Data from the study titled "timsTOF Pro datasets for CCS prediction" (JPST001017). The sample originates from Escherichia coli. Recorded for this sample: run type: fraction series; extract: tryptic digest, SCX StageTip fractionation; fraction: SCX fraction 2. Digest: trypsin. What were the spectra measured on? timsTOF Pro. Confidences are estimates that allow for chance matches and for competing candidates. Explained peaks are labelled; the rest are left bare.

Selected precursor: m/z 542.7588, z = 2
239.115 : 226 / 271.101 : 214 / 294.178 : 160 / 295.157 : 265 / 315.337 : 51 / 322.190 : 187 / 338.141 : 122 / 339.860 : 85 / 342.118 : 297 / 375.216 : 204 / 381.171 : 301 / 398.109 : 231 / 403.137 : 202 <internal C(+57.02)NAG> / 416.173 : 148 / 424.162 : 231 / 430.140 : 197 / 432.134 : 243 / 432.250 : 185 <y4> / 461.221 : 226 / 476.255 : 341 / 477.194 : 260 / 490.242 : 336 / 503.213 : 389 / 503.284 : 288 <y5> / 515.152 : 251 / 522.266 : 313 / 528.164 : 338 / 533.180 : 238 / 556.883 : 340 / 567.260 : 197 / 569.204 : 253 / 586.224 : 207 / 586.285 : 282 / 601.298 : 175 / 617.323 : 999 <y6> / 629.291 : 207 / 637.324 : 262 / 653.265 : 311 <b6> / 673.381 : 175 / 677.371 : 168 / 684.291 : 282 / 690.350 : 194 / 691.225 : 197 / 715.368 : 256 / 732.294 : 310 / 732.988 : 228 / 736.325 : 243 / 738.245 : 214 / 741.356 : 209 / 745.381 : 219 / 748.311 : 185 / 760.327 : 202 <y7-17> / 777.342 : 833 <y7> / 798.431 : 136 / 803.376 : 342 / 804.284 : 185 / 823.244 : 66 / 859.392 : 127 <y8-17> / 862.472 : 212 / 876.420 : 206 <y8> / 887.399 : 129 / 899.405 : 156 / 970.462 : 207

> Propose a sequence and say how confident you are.
1) (-17.03)-QPVC(+57.02)NAGEVK: 0.99

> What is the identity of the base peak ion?
m/z 617.323 = y6; the last 6 residues (NAGEVK), charge 1+.

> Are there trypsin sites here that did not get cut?
No.